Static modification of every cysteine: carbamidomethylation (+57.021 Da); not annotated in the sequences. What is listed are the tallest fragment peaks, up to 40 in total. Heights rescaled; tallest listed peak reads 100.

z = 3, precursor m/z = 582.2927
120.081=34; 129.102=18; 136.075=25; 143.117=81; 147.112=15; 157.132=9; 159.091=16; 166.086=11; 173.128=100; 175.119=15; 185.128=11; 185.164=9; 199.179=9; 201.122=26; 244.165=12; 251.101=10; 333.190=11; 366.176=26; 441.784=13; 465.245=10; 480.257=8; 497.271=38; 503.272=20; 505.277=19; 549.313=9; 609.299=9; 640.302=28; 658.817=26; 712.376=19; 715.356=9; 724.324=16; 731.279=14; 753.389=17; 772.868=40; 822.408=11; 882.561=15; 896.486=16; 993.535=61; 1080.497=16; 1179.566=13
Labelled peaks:
120.081	immonium F
129.102	y1-H2O
147.112	y1
159.091	immonium W
173.128	a2
201.122	b2
333.190	y2
366.176	internal-DIH
465.245	internal-VDIH
480.257	y3
609.299	y4
658.817	y10++
715.356	y11++
724.324	y5
772.868	y12++
822.408	y13++
1080.497	y8
1179.566	y9
Candidate peptides:
  TVDIHVDQIDEFWK | 0.90
Modifications: none; Molecular formula: C80H117N19O25; Calculated monoisotopic mass: 1743.8468 Da; Error: +5.4 ppm; Intensity explained: 47%; Residues the ladder does not order: D7-I9

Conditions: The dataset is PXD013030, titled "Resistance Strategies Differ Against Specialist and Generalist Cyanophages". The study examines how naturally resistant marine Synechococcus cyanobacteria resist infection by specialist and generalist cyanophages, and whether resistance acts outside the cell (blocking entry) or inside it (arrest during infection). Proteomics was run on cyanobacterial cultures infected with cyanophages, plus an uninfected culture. Sample details: organism: Synechococcus; treatment: cyanophage infection. The digest was prepared with trypsin. Acquisition: HCD on Q Exactive.